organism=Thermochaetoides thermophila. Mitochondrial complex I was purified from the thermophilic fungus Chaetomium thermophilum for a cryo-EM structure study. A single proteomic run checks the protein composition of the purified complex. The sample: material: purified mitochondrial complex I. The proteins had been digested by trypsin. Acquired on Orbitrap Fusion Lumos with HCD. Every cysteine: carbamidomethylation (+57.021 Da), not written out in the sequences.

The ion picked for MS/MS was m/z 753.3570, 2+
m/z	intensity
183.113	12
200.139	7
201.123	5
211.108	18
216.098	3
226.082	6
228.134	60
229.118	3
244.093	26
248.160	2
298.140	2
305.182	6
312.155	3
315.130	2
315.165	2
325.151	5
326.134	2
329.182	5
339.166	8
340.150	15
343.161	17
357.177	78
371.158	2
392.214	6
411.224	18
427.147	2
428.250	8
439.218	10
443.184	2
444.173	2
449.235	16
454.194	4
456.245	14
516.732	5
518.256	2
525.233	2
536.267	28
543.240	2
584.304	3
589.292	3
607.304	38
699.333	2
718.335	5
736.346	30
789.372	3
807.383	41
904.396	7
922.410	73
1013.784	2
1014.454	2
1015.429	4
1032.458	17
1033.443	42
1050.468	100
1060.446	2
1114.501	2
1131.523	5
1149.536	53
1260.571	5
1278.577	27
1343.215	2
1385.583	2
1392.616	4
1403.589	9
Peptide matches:
1. LNEVQDAEASGSGTK (99%)
Modified residues: none
Theoretical neutral mass: 1504.7005 Da
Backbone bonds with an ion: 13 of 14
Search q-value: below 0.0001
From protein: Uncharacterized protein (CTHT_0038100, G0S8A2)
Organism: Chaetomium thermophilum
Annotation:
183.113	12	unknown
200.139	7	a(2)
201.123	5	internal EV-CO
211.108	18	b(2)-NH3
216.098	3	internal ASG
226.082	6	internal NE-H2O
228.134	60	b(2)
229.118	3	internal EV
244.093	26	internal NE
248.160	2	y(2)
298.140	2	unknown
305.182	6	y(3)
312.155	3	unknown
315.130	2	internal QDA
315.165	2	unknown
325.151	5	internal NEV-H2O
326.134	2	unknown
329.182	5	a(3)
339.166	8	b(3)-H2O
340.150	15	b(3)-NH3
343.161	17	internal NEV
357.177	78	b(3)
371.158	2	unknown
392.214	6	y(4)
411.224	18	unknown
427.147	2	unknown
428.250	8	a(4)
439.218	10	b(4)-NH3
443.184	2	unknown
444.173	2	internal QDAE
449.235	16	y(5)
454.194	4	unknown
456.245	14	b(4)
516.732	5	y(11)-H2O++
518.256	2	y(6)-H2O
525.233	2	unknown
536.267	28	y(6)
543.240	2	unknown
584.304	3	b(5)
589.292	3	y(7)-H2O
607.304	38	y(7)
699.333	2	b(6)
718.335	5	y(8)-H2O
736.346	30	y(8)
789.372	3	y(9)-H2O
807.383	41	y(9)
904.396	7	y(10)-H2O
922.410	73	y(10)
1013.784	2	unknown
1014.454	2	unknown
1015.429	4	unknown
1032.458	17	y(11)-H2O
1033.443	42	y(11)-NH3
1050.468	100	y(11)
1060.446	2	unknown
1114.501	2	b(11)
1131.523	5	y(12)-H2O
1149.536	53	y(12)
1260.571	5	y(13)-H2O
1278.577	27	y(13)
1343.215	2	unknown
1385.583	2	unknown
1392.616	4	y(14)
1403.589	9	unknown